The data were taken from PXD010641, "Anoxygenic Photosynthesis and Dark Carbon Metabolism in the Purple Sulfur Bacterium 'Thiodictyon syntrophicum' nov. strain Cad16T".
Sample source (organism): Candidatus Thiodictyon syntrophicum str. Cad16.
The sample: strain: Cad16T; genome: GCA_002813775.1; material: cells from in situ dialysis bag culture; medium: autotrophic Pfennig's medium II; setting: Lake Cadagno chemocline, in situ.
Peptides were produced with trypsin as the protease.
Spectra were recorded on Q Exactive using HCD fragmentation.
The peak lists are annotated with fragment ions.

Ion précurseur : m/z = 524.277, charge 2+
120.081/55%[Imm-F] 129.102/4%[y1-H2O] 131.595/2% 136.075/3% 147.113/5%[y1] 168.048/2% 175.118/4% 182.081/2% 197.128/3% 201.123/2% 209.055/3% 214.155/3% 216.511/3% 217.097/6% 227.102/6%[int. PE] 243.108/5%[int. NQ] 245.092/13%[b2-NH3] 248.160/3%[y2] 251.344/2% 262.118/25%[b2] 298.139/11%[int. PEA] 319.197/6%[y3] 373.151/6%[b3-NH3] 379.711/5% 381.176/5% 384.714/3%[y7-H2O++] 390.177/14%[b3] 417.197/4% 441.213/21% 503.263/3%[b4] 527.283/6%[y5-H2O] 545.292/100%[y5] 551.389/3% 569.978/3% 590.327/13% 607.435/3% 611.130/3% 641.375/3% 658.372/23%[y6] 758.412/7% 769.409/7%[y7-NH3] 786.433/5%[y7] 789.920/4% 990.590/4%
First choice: FNQIPEATK
Confidence: 0.99
Formula: C47H74N12O15 | Intensity explained: 73% | Bond coverage: 6 of 8 | Organism: Candidatus Thiodictyon | Precursor neutral mass: 1046.539 Da | Residues whose order the peaks leave open: F1-N2, P5-E6